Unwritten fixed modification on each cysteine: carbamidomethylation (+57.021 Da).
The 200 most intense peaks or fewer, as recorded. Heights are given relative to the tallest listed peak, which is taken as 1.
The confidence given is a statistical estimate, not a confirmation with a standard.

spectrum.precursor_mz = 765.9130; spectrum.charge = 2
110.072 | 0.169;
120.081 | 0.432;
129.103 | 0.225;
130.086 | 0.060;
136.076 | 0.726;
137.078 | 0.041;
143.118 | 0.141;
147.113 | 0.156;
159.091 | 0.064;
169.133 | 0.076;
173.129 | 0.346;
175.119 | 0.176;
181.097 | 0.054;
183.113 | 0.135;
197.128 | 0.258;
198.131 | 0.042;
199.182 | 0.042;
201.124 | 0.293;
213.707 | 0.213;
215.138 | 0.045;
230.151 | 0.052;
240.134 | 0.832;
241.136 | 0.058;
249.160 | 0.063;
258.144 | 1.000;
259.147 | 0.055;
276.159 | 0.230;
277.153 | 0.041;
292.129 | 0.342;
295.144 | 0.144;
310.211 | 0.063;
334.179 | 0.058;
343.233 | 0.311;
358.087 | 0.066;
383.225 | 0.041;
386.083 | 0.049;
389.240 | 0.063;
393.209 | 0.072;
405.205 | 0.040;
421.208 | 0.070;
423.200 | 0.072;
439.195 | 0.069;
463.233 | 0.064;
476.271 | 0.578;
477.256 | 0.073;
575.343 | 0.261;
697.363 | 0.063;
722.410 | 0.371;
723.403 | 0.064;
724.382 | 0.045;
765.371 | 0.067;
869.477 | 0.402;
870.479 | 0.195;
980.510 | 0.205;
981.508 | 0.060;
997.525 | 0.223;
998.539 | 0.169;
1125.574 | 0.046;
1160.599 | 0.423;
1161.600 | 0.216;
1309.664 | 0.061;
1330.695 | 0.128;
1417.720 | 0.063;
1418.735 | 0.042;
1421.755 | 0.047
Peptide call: ISGLYQFFVSIEK
Assignment confidence: 0.99
Error: -1.0 ppm
Bonds covered: 11 of 12
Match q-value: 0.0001
Protein match: Uncharacterized protein (DPMN_186528, A0A9D4DNF8)
Residues: 923-935
Taxon: Dreissena polymorpha
Peak identities: 147.113 is y1, 276.159 is y2, 389.240 is y3, 476.271 is y4, 575.343 is y5, 722.410 is y6, 869.477 is y7, 997.525 is y8, 1160.599 is y9, 1330.695 is y11, 201.124 is b2, 258.144 is b3, 129.103 is y1-H2O, 130.086 is y1-NH3, 980.510 is y8-NH3, 183.113 is b2-H2O, 240.134 is b3-H2O, 173.129 is a2, 230.151 is a3, 249.160 is int(LY-CO), 277.153 is int(LY), 292.129 is int(YQ), 295.144 is int(FF), 334.179 is int(GLY), 421.208 is int(SGLY), 423.200 is int(QFF), 439.195 is int(YQF), 120.081 is imm. F, 136.076 is imm. Y, 137.078 is imm. Y isotope, 241.136 is b3-H2O isotope, 259.147 is b3 isotope, 870.479 is y7 isotope, 981.508 is y8-NH3 isotope, 1161.600 is y9 isotope

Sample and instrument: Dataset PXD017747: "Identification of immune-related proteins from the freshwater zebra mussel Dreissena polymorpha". Species sampled: Dreissena polymorpha. Proteolytic enzyme: trypsin. Spectrometer: Q Exactive HF.